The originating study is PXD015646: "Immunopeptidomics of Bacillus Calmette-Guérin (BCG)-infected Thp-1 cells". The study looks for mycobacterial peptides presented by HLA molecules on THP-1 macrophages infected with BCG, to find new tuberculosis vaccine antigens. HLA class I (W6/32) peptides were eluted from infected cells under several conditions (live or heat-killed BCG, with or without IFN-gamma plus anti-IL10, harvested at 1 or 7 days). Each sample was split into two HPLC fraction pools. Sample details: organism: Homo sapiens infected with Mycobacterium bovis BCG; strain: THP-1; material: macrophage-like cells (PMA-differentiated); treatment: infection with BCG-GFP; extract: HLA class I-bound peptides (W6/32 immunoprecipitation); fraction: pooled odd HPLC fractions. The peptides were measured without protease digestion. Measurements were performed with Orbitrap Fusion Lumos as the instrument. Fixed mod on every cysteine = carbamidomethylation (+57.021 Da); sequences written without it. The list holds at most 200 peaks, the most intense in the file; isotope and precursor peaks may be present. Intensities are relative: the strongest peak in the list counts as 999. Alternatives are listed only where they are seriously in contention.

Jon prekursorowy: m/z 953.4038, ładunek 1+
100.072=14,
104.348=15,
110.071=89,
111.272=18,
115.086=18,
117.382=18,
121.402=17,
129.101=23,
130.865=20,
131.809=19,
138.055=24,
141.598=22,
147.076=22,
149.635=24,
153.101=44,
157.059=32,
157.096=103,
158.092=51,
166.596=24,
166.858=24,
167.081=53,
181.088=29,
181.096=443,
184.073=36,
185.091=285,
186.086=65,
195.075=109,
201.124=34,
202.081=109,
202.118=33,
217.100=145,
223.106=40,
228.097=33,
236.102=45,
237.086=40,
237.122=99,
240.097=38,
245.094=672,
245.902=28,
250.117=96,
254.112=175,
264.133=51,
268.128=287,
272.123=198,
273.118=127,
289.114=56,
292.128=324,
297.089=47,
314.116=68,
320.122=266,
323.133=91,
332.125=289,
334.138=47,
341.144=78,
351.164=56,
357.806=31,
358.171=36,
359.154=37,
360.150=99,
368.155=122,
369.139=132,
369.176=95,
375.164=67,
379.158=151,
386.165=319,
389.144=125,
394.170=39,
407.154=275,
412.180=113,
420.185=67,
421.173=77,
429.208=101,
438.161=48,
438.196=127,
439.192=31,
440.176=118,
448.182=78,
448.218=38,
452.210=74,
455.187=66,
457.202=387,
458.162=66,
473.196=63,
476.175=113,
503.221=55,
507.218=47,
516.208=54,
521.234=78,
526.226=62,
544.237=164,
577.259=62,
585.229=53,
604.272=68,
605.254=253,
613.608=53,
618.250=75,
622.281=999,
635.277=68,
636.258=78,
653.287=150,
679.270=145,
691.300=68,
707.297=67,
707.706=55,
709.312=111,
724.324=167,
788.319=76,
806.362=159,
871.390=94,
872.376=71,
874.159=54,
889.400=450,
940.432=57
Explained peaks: 181.096 -> b2-64, 217.100 -> a2, 237.122 -> y2, 245.094 -> b2, 254.112 -> SPS-18 internal, 268.128 -> b3-64, 272.123 -> SPS internal, 273.118 -> SNA internal, 289.114 -> SSN internal, 332.125 -> b3, 351.164 -> y3, 359.154 -> SPSS internal, 360.150 -> SSNA internal, 369.176 -> PSPS internal, 386.165 -> PSSN internal, 420.185 -> y4-18, 421.173 -> y4-17, 438.196 -> y4, 452.210 -> b5-64, 457.202 -> PSSNA internal, 507.218 -> y5-18, 516.208 -> b5, 585.229 -> b6-18, 604.272 -> y6-18, 605.254 -> y6-17, 622.281 -> y6, 653.287 -> b7-64, 691.300 -> y7-18, 709.312 -> y7, 724.324 -> b8-64, 788.319 -> b8, 806.362 -> y8, 889.400 -> precursor-64
Proposed peptides:
#1 M(ox)PSPSSNAF | almost certain
Mods: oxidation on M1 | Precursor error: +0.5 ppm | Intensity explained: 53% | Bond coverage: 7 of 8 | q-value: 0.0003 | Precursor neutral mass: 952.397 Da